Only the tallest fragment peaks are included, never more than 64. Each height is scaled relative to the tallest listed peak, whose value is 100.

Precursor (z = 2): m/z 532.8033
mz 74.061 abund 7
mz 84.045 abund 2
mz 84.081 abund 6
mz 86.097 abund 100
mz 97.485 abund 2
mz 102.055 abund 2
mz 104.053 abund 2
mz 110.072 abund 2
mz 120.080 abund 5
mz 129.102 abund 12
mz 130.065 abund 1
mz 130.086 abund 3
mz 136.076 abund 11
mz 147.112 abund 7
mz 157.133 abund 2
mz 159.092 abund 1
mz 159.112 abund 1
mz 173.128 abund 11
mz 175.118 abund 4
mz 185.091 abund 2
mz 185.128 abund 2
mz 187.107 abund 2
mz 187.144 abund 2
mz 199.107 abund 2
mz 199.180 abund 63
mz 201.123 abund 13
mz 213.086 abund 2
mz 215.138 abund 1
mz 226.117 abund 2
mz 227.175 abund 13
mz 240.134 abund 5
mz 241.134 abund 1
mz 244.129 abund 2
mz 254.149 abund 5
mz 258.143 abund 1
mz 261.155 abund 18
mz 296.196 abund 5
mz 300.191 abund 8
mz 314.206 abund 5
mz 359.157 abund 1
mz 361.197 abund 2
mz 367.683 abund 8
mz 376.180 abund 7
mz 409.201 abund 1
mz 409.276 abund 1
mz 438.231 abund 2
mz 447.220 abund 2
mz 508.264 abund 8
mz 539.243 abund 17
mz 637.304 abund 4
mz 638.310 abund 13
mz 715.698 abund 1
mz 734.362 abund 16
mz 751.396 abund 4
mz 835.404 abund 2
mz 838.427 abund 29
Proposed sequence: LISLVYDNK, 99%
Formula: C49H81N11O15
Error: +0.6 ppm
Intensity explained: 80%
Organism: Saccharomyces cerevisiae
Observed mass: 1063.592 Da
Order taken from the database: none
Fragment assignments: 86.10 [imm L/I], 199.18 [a2], 838.43 [y7], 261.16 [y2], 539.24 [y4], 734.36 [y6-NH3], 638.31 [y5], 201.12 [internal-IS], 227.18 [b2], 129.10 [y1-H2O], 173.13 [internal-IS-CO], 136.08 [imm Y], 300.19 [internal-SLV], 376.18 [y3], 147.11 [y1], 84.08 [imm K-NH3], 296.20 [b3-H2O], 314.21 [b3], 751.40 [y6], 130.09 [y1-NH3], 244.13 [y2-NH3], 409.28 [b4-H2O], 359.16 [y3-NH3]

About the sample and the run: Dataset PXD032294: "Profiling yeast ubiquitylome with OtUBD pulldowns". Species: Saccharomyces cerevisiae. Yeast grown in YPD to mid-log phase and lysed by cryogrinding with NEM. Lysate was native or urea-denatured, then pulled down with OtUBD or control resin and eluted with glycine pH 2.5. Proteins were MMTS-alkylated, trypsin-digested and analysed by LC-MS/MS on a Q Exactive. Experimental condition: material: whole cell lysate, affinity pulldown eluate; medium: YPD; time: mid-exponential phase. Proteolytic enzyme: trypsin. Measured on Q Exactive.